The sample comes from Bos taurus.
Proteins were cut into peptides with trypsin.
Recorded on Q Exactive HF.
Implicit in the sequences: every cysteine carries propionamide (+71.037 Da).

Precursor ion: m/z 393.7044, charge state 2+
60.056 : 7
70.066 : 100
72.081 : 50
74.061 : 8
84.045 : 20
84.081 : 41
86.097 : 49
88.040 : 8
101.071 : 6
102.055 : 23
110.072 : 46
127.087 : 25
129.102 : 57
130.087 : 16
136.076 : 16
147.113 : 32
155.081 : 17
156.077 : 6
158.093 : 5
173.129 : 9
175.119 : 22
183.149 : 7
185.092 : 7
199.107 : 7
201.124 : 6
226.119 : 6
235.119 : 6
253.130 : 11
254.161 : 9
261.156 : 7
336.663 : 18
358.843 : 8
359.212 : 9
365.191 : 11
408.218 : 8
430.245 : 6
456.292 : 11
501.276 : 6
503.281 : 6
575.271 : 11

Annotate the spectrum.
mz,ion
70.066,imm(P)
129.102,y1-H2O
86.097,imm(L/I)
84.081,imm(K-NH3)
147.113,y1
127.087,a2
102.055,imm(E)
84.045,imm(E-H2O)
155.081,b2
130.087,y1-NH3
365.191,y6++
261.156,y2
503.281,y4

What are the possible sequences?
GPEEINK
Assignment confidence: 99%